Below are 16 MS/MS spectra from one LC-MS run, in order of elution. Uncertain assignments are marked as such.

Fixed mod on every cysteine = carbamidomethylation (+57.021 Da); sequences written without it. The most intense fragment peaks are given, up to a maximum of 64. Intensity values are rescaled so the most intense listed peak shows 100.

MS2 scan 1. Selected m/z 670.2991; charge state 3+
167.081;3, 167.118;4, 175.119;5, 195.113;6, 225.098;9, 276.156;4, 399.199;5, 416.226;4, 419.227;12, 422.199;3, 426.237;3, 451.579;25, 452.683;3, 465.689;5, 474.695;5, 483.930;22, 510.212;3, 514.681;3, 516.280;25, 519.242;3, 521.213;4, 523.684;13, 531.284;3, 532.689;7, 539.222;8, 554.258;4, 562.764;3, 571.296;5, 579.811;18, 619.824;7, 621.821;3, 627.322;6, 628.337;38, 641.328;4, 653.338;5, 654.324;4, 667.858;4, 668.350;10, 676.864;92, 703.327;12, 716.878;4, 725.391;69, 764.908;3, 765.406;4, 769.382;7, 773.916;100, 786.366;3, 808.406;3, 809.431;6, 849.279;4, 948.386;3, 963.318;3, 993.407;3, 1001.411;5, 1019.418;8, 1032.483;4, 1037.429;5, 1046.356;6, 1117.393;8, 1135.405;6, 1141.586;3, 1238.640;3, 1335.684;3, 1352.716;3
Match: TPVQSQQPSATT(ph)PSGADEK, 0.55 or TPVQSQQPSAT(ph)TPSGADEK, 0.25 or TPVQSQQPS(ph)ATTPSGADEK, 0.10
Taxon: Mus musculus
What each peak is (best match): 276.156 = y2 | 426.237 = b4 | 519.242 = y5 | 641.328 = b6 | 703.327 = y7 | 769.382 = b7 | 786.366 = y8-H3PO4

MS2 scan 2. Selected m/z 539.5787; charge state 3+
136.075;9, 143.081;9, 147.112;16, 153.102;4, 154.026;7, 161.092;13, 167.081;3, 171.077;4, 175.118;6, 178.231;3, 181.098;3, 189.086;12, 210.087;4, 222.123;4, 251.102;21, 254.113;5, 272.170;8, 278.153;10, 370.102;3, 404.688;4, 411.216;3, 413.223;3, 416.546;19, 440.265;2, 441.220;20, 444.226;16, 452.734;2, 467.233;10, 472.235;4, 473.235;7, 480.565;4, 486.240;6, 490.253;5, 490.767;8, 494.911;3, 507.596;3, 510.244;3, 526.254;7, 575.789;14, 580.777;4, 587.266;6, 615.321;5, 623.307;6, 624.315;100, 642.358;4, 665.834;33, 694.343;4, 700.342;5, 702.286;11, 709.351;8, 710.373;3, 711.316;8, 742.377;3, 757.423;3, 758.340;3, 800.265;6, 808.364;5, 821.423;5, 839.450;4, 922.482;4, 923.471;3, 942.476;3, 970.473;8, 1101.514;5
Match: TST(ph)PVRSPGGSTMMK, 0.98
Explained intensity: 50%; Backbone bonds with an ion: 10 of 14; Taxon: Mus musculus; Order not fixed by the main ion series: R6-S7, G9-S11, T12-M13
What each peak is: 147.112 = y1 | 161.092 = a2 | 171.077 = b2-H2O | 189.086 = b2 | 278.153 = y2 | 370.102 = b3 | 404.688 = y8^2 | 416.546 = y12^3 | 440.265 = int PVRS | 510.244 = y4 | 526.254 = y10^2 | 575.789 = y11^2 | 624.315 = y12^2 | 665.834 = y13-H3PO4^2 | 709.351 = y14-H3PO4^2 | 711.316 = y7 | 758.340 = y14^2 | 808.364 = y8 | 922.482 = b10-H3PO4

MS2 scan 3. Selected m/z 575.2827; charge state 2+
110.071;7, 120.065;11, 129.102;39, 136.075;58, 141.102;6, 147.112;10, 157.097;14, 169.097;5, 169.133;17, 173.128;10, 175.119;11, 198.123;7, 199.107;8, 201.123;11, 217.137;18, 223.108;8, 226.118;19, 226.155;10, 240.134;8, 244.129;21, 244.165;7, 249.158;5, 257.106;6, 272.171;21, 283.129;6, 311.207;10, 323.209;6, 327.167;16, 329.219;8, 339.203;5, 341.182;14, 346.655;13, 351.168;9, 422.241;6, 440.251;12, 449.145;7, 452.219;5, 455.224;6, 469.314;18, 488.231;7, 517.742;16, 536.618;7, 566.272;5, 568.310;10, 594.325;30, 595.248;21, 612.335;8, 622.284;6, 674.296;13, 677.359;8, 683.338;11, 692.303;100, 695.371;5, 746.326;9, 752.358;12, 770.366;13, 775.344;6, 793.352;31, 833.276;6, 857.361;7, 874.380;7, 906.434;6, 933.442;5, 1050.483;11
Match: VGSLTPPSS(ph)PK, 0.85 or VGSLTPPS(ph)SPK, 0.15
Explained intensity: 50%; Backbone bonds with an ion: 8 of 10; Taxon: Mus musculus; Order not fixed by the main ion series: P7-S9
What each peak is (best match): 129.102 = a2 | 147.112 = y1 | 157.097 = b2 | 173.128 = int SL-CO | 199.107 = int TP | 201.123 = int SL | 226.118 = b3-H2O | 226.155 = y2-H2O | 244.129 = b3 | 244.165 = y2 | 339.203 = b4-H2O | 346.655 = y6^2 | 440.251 = b5-H2O | 449.145 = int PPSS(ph) | 488.231 = y9-H2O^2 | 566.272 = prec-H2O^2 | 594.325 = y6-H3PO4 | 595.248 = y5 | 674.296 = y6-H2O | 692.303 = y6 | 695.371 = y7-H3PO4 | 775.344 = y7-H2O | 793.352 = y7 | 906.434 = y8 | 1050.483 = y10

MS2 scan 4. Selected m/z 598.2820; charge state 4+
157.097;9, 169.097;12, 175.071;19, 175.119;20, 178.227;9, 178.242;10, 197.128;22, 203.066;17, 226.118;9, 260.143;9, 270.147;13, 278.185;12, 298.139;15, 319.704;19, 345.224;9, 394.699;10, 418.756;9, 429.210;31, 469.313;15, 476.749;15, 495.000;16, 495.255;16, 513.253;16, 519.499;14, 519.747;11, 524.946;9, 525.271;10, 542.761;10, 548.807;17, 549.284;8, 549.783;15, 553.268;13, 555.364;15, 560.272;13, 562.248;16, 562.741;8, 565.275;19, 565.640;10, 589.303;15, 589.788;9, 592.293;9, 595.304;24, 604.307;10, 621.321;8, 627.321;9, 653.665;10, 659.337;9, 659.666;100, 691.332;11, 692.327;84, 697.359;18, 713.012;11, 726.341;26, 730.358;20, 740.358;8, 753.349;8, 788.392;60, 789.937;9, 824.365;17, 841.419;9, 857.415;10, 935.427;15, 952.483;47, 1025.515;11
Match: DSLPSGPREEAKPAS(ph)PSSVQDR, 0.90
Explained intensity: 35%; Backbone bonds with an ion: 8 of 21; Taxon: Mus musculus; Order not fixed by the main ion series: D1-S2, P4-E9, E10-K12, P13-S15, S18-D21
What each peak is: 175.071 = a2 | 175.119 = y1 | 203.066 = b2 | 298.139 = b3-H2O | 394.699 = y7^2 | 429.210 = y8-H3PO4^2 | 513.253 = y10-H3PO4^2 | 519.499 = y19^4 | 519.747 = y19^4 isotope | 562.248 = y10^2 | 604.307 = y5 | 691.332 = y6 | 692.327 = y19^3 | 726.341 = y13^2 | 788.392 = y7 | 857.415 = y8-H3PO4 | 1025.515 = y10-H3PO4

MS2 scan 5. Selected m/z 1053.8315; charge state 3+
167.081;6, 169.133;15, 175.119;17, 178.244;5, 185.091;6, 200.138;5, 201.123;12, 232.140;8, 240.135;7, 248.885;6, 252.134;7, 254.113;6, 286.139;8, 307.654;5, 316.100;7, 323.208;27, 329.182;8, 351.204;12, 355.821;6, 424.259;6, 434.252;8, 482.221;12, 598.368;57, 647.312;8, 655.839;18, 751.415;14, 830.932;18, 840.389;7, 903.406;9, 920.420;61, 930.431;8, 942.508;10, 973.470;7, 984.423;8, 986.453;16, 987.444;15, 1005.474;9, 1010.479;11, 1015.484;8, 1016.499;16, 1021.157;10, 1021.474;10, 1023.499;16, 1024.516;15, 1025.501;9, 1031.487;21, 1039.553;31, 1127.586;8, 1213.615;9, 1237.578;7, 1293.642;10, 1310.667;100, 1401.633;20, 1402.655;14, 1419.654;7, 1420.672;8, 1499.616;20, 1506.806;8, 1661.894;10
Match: YGGSVGSRSS(ph)PPATDPGPVPSSPSQEPPTKR, 0.50 or YGGS(ph)VGSRSSPPATDPGPVPSSPSQEPPTKR, 0.15 or YGGSVGSRS(ph)SPPATDPGPVPSSPSQEPPTKR, 0.10 or YGGSVGS(ph)RSSPPATDPGPVPSSPSQEPPTKR, 0.10
Taxon: Mus musculus
What each peak is (best match): 167.081 = int PS-H2O | 175.119 = y1 | 185.091 = int PS | 252.134 = int PGP | 351.204 = int PGPV | 482.221 = int PPATD | 598.368 = y5 | 655.839 = y12^2 | 830.932 = y16^2 | 920.420 = b10-H3PO4 | 942.508 = y8 | 1039.553 = y9 | 1213.615 = y11 | 1293.642 = y12-NH3 | 1310.667 = y12 | 1401.633 = b15-H3PO4 | 1499.616 = b15 | 1506.806 = y14

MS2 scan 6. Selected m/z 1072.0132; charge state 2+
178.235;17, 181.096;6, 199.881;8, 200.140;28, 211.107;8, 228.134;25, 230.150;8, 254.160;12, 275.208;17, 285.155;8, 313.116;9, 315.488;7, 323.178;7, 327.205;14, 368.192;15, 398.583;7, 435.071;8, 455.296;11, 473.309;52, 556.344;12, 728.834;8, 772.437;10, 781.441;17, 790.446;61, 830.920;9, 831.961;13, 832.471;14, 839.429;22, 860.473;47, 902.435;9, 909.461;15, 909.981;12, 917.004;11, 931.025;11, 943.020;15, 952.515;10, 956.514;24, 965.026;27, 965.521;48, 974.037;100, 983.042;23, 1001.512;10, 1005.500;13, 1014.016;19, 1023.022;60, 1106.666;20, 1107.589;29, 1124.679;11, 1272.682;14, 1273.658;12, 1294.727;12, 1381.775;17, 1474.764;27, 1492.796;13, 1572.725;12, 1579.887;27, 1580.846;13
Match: NLGT(ph)PTSSTPRPSIT(ph)PTKK, 0.70 or NLGT(ph)PTSST(ph)PRPSITPTKK, 0.15
What each peak is (best match): 200.140 = a2 | 211.107 = b2-NH3 | 228.134 = b2 | 230.150 = int TK | 254.160 = int PR | 275.208 = y2 | 285.155 = b3 | 327.205 = int PTK | 368.192 = b4-H3PO4 | 455.296 = y4-H2O | 473.309 = y4 | 556.344 = y5-H3PO4 | 790.446 = y15-H3PO4^2 | 830.920 = y15-NH3^2 | 839.429 = y15^2 | 909.461 = y17-H3PO4^2 | 1023.022 = prec-H3PO4^2 | 1106.666 = y10-H3PO4 | 1107.589 = y9 | 1381.775 = y13-H3PO4 | 1572.725 = b15-H3PO4 | 1579.887 = y15-H3PO4

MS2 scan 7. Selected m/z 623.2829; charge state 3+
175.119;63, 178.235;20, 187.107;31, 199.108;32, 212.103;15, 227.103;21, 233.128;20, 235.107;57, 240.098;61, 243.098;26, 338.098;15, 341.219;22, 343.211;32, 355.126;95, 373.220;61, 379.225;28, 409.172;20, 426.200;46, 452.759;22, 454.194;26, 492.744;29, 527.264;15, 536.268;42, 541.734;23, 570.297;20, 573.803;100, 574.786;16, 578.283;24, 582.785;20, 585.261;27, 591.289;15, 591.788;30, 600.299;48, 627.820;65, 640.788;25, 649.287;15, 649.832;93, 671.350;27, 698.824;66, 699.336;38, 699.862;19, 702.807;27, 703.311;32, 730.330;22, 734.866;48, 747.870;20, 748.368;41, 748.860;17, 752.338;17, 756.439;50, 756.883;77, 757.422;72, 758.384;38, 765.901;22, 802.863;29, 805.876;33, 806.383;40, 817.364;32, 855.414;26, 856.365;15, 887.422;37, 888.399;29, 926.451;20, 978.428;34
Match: EQDVVQGWRETS(ph)PTR, 0.85 or EQDVVQGWRET(ph)SPTR, 0.10
Explained intensity: 37%; Backbone bonds with an ion: 7 of 14; Taxon: Mus musculus; Order not fixed by the main ion series: E1-Q2, G7-S12, P13-T14
What each peak is (best match): 175.119 = y1 | 240.098 = b2-H2O | 355.126 = b3-H2O | 373.220 = y3 | 454.194 = b4-H2O | 536.268 = y9-H3PO4^2 | 585.261 = y9^2 | 600.299 = y10-H3PO4^2 | 649.287 = y10^2 | 649.832 = y11-H3PO4^2 | 698.824 = y11^2 | 699.336 = b6 | 748.368 = y12^2 | 756.883 = y13-H3PO4^2 | 805.876 = y13^2 | 806.383 = y13^2 isotope

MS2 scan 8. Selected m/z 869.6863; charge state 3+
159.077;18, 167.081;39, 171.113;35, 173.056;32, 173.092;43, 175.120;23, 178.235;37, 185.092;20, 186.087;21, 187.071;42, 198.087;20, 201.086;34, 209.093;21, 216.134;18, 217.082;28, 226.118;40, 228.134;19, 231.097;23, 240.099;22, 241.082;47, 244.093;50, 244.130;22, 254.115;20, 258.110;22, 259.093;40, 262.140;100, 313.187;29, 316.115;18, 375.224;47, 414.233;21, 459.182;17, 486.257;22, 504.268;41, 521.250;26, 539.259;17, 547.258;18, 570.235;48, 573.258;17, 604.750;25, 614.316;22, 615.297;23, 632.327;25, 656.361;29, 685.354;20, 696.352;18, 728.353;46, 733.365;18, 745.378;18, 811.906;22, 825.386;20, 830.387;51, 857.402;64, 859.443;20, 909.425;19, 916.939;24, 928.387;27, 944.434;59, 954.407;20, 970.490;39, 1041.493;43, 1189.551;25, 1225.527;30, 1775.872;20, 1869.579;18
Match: GDAAGDKLELSEDS(ph)PNS(ph)EQELDK, 0.85 or GDAAGDKLELS(ph)EDSPNS(ph)EQELDK, 0.10
Explained intensity: 49%; Backbone bonds with an ion: 10 of 22; Order not fixed by the main ion series: G1-D2, A4-L8, S11-S14, P15-E18, D22-K23
What each peak is (best match): 159.077 = int DA-CO | 173.056 = b2 | 187.071 = int DA | 217.082 = int SE | 240.099 = int EQ-H2O | 244.093 = b3 | 244.130 = y2-H2O | 258.110 = int EQ | 262.140 = y2 | 375.224 = y3 | 414.233 = int GDKL | 486.257 = y4-H2O | 504.268 = y4 | 521.250 = y9-H3PO4^2 | 570.235 = y9^2 | 604.750 = y10-H3PO4^2 | 614.316 = y5-H2O | 615.297 = y5-NH3 | 632.327 = y5 | 728.353 = b8 | 830.387 = y7-H3PO4 | 857.402 = b9 | 944.434 = y8-H3PO4 | 970.490 = b10 | 1041.493 = y9-H3PO4

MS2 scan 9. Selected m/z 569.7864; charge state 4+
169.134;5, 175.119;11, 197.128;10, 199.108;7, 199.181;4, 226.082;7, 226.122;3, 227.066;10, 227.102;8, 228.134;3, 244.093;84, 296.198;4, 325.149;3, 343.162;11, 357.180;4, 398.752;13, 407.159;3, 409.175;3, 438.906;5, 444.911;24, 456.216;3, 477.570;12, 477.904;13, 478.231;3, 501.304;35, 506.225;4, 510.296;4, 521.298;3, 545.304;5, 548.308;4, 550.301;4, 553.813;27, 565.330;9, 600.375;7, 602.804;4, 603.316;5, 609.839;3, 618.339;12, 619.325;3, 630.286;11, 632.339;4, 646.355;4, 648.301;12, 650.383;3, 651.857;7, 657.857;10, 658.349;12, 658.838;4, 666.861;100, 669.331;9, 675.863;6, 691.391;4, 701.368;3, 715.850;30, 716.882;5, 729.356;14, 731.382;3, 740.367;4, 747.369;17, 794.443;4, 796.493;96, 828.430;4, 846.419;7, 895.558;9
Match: QIDSFGVVPESGSLKS(ph)PHRR, 0.55 or QIDSFGVVPESGS(ph)LKSPHRR, 0.35 or QIDSFGVVPES(ph)GSLKSPHRR, 0.05
Taxon: Mus musculus
What each peak is (best match): 175.119 = y1 | 296.198 = int VVP | 357.180 = b3 | 407.159 = int DSFG | 477.570 = y12^3 | 477.904 = y12^3 isotope | 510.296 = y9-H3PO4^2 | 548.308 = y4-NH3 | 553.813 = y10-H3PO4^2 | 565.330 = y4 | 602.804 = y10^2 | 618.339 = y11-H3PO4^2 | 630.286 = b6-H2O | 648.301 = b6 | 666.861 = y12-H3PO4^2 | 715.850 = y12^2 | 729.356 = b7-H2O | 747.369 = b7 | 794.443 = y15-H3PO4^2 | 828.430 = b8-H2O

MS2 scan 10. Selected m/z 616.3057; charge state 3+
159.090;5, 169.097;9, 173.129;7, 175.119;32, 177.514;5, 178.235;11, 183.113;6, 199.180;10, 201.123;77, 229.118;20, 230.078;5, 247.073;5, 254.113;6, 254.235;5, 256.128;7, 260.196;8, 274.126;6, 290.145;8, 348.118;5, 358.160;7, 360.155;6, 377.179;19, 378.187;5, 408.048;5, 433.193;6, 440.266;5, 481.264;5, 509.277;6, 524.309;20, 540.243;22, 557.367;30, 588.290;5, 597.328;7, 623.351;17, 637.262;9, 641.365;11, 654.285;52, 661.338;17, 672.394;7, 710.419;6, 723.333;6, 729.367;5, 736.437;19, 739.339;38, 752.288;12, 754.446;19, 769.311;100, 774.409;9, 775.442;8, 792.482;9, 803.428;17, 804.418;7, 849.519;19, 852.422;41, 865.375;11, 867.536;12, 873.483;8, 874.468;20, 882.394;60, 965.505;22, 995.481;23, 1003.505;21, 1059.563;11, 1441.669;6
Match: KVTSS(ph)GVLLLDNYSDR, 0.40 or KVTS(ph)SGVLLLDNYSDR, 0.40 or KVT(ph)SSGVLLLDNYSDR, 0.20
What each peak is (best match): 173.129 = int VT-CO | 175.119 = y1 | 183.113 = int VT-H2O | 201.123 = int VT | 230.078 = int DN | 290.145 = y2 | 360.155 = y3-NH3 | 377.179 = y3 | 433.193 = y7-NH3^2 | 540.243 = y4 | 637.262 = y5-NH3 | 641.365 = b7-H3PO4 | 654.285 = y5 | 739.339 = b7 | 752.288 = y6-NH3 | 754.446 = b8-H3PO4 | 769.311 = y6 | 852.422 = b8 | 865.375 = y7-NH3 | 867.536 = b9-H3PO4 | 882.394 = y7 | 965.505 = b9 | 995.481 = y8
Likely also present: DIEAMDPSILK (2+, m/z 616.32): 229.118 = b2 | 260.196 = y2 | 358.160 = b3 | 557.367 = y5 | 672.394 = y6 | 803.428 = y7 | 874.468 = y8 | 1003.505 = y9

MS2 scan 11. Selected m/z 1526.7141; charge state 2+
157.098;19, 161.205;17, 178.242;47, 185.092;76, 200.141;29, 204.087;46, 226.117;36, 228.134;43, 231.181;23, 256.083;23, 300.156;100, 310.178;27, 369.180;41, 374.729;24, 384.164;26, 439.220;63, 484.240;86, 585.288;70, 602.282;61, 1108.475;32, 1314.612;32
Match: QVVEYYASQGISPGAPRPST(ph)PAMTPSPSP, 0.30 or QVVEYYASQGIS(ph)PGAPRPSTPAMTPSPSP, 0.15 or QVVEYYASQGISPGAPRPS(ph)TPAMTPSPSP, 0.10
What each peak is (best match): 185.092 = y2-H2O | 200.141 = a2 | 226.117 = int PGA | 228.134 = b2 | 300.156 = y3 | 310.178 = b3-NH3 | 369.180 = y4-H2O | 439.220 = b4-NH3 | 484.240 = y5 | 585.288 = y6 | 602.282 = b5-NH3 | 1108.475 = b10-NH3 | 1314.612 = y26-H3PO4^2

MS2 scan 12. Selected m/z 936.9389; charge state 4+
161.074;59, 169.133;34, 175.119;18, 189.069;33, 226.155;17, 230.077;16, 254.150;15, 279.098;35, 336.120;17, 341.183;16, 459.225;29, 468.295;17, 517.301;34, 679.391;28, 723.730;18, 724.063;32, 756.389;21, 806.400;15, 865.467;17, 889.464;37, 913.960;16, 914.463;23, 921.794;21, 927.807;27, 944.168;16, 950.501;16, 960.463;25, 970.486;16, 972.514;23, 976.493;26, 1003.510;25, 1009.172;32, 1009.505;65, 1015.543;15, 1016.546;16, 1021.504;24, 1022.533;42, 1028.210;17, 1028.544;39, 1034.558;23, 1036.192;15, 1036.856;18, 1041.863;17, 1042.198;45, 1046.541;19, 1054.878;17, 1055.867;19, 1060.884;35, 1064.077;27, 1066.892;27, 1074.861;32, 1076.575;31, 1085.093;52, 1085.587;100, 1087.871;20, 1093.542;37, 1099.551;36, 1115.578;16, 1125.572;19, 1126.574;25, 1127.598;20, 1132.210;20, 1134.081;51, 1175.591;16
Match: GMYDGPVFDLTTT(ph)PKGGTPAGSTRGS(ph)PTRPNPPVR, 0.40 or GMYDGPVFDLTTT(ph)PKGGTPAGS(ph)TRGSPTRPNPPVR, 0.10 or GMYDGPVFDLT(ph)TTPKGGTPAGSTRGS(ph)PTRPNPPVR, 0.10 or GMYDGPVFDLTTT(ph)PKGGTPAGST(ph)RGSPTRPNPPVR, 0.05
What each peak is (best match): 161.074 = a2 | 175.119 = y1 | 189.069 = b2 | 254.150 = int GPV | 336.120 = int YDG | 459.225 = int PVFD | 468.295 = y4 | 517.301 = y9^2 | 679.391 = y6 | 756.389 = y22^3 | 913.960 = y17^2 | 914.463 = y17^2 isotope | 921.794 = y26^3 | 972.514 = y20-H3PO4^2 | 1021.504 = y20^2 | 1085.093 = y22-H3PO4^2 | 1085.587 = y22-H3PO4^2 isotope | 1093.542 = y31^3 | 1125.572 = y22-NH3^2 | 1134.081 = y22^2 | 1175.591 = y23-H3PO4^2

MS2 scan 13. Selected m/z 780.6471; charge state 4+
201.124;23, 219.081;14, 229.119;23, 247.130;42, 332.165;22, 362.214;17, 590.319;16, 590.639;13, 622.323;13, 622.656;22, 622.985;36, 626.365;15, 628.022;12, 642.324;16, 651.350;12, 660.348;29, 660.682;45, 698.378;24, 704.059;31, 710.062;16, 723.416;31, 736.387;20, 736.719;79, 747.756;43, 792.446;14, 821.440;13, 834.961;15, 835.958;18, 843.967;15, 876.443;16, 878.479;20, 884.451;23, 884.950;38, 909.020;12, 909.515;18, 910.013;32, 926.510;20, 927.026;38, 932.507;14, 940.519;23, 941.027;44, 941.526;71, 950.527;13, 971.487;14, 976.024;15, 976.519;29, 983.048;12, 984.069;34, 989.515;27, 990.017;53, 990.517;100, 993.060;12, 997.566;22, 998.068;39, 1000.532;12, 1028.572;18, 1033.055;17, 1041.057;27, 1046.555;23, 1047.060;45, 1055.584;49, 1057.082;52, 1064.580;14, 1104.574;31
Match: SMIILQDS(ph)APEVGDVPRPAPAATPPERPK, 0.85
Explained intensity: 11%; Backbone bonds with an ion: 7 of 28; Taxon: Mus musculus; Order not fixed by the main ion series: S1-M2, I4-A9, P10-V12, G13-D14, V15-T23, P25-K29
What each peak is: 219.081 = b2 | 332.165 = b3 | 362.214 = y6^2 | 626.365 = y5 | 723.416 = y6 | 792.446 = y15^2 | 878.479 = y17^2 | 1041.057 = y20^2 | 1046.555 = y10-NH3

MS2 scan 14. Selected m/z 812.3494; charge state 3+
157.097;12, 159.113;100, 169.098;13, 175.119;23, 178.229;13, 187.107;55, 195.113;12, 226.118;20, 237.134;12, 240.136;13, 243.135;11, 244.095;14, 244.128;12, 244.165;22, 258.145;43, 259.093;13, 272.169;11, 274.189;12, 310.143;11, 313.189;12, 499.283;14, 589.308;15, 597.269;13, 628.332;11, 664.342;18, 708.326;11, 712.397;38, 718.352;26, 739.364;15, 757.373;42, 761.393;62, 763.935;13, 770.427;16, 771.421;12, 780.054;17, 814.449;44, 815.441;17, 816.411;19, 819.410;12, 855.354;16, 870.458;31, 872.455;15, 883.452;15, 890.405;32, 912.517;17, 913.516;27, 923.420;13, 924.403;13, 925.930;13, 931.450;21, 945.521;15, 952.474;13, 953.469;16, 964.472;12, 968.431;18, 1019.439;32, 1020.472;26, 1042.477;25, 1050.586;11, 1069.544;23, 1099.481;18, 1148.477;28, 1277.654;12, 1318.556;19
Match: DRFGLEGDEESTMLEESVS(ph)PK, 0.99
Explained intensity: 27%; Backbone bonds with an ion: 10 of 20; Taxon: Mus musculus; Order not fixed by the main ion series: D1-L5, G7-D8, S11-T12, S17-S19, P20-K21
What each peak is: 157.097 = y3-H3PO4^2 | 244.165 = y2 | 313.189 = y3-H3PO4 | 499.283 = y5-H3PO4 | 589.308 = b5 | 597.269 = y5 | 628.332 = y6-H3PO4 | 718.352 = b6 | 757.373 = b7-H2O | 855.354 = y7 | 870.458 = y8-H3PO4 | 890.405 = b8 | 968.431 = y8 | 1019.439 = b9 | 1099.481 = y9 | 1148.477 = b10 | 1318.556 = b12-H2O

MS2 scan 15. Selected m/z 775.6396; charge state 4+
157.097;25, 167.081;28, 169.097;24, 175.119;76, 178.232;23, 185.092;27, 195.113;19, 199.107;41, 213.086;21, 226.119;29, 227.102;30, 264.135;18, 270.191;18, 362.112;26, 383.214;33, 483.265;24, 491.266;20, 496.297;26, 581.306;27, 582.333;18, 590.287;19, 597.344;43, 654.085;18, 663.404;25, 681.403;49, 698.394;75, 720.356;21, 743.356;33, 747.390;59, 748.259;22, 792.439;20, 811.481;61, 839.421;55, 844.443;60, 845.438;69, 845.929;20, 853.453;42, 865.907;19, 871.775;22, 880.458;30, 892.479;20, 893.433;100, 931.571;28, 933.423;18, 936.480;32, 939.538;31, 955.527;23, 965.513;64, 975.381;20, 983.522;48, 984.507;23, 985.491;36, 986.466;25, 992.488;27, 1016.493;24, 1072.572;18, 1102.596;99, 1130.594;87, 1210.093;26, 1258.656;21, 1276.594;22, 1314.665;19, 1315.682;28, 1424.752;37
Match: LRPQSVQSSFPSPPS(ph)PSSDVQLTTLAHR, 0.95
Explained intensity: 60%; Backbone bonds with an ion: 14 of 27; Taxon: Mus musculus; Order not fixed by the main ion series: L1-R2, P3-S5, Q7-S9, P11-S12, P13-S15, P16-V20, A26-H27
What each peak is: 157.097 = int PS-CO | 167.081 = int PS-H2O | 175.119 = y1 | 185.092 = int PS | 195.113 = int PP | 226.119 = int PQ | 270.191 = b2 | 362.112 = int PPS(ph) | 383.214 = y3 | 483.265 = b9-H2O^2 | 496.297 = y4 | 582.333 = b5 | 597.344 = y5 | 663.404 = b6-H2O | 681.403 = b6 | 698.394 = y6 | 747.390 = y14-H3PO4^2 | 792.439 = b7-NH3 | 811.481 = y7 | 844.443 = y16-H3PO4^2 | 893.433 = y16^2 | 936.480 = y18-H3PO4^2 | 939.538 = y8 | 955.527 = a9 | 965.513 = b9-H2O | 983.522 = b9 | 985.491 = y18^2 | 1102.596 = a10 | 1130.594 = b10 | 1314.665 = b12 | 1424.752 = y13

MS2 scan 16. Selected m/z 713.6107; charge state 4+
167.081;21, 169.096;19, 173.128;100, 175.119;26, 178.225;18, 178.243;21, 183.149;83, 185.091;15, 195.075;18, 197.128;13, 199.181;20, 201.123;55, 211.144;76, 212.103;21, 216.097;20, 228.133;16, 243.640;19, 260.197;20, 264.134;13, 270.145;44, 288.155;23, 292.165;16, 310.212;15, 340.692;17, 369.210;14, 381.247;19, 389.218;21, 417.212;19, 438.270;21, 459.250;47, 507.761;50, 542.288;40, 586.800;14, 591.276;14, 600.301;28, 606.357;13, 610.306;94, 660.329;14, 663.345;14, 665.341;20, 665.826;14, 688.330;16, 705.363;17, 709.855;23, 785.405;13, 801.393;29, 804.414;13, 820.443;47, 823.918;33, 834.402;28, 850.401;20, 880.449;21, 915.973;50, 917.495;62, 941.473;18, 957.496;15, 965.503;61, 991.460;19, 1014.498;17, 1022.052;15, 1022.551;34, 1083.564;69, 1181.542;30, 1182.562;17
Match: SLSFPILNPALSQSSQPS(ph)PPLPGSHGR, 0.90
Explained intensity: 40%; Backbone bonds with an ion: 7 of 26; Taxon: Mus musculus; Order not fixed by the main ion series: S1-L2, F4-Q16, P17-S18, P20-L21, P22-G26
What each peak is: 173.128 = a2 | 175.119 = y1 | 201.123 = b2 | 270.145 = b3-H2O | 288.155 = b3 | 369.210 = int PALS | 417.212 = b4-H2O | 438.270 = int PILN | 459.250 = y9^2 | 542.288 = y11-H3PO4^2 | 591.276 = y11^2 | 606.357 = int PILNPA | 610.306 = y6 | 820.443 = y8 | 917.495 = y9 | 941.473 = y19-H3PO4^2 | 1083.564 = y11-H3PO4 | 1181.542 = y11

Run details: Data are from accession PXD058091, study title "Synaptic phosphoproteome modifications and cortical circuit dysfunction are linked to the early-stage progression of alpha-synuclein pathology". Derived from Mus musculus. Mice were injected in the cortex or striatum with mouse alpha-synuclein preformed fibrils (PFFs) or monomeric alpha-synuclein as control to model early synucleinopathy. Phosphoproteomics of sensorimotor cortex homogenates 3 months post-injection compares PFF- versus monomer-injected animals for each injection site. Cortex homogenized in ammonium bicarbonate with inhibitors, acetone precipitated, reduced/alkylated (iodoethanol), barocycler trypsin digestion, C18 desalting, PolyMAC phosphopeptide enrichment; nanoLC C18 160-min gradient, Orbitrap Fusion Lumos DDA HCD. Experimental condition: strain: C57; material: sensorimotor cortex homogenate; treatment: alpha-synuclein preformed fibrils; time: 3 months post-injection; extract: phosphopeptide enrichment (PolyMAC). Digestion protease: trypsin. Tandem mass spectra were obtained on Orbitrap Fusion Lumos by means of HCD fragmentation.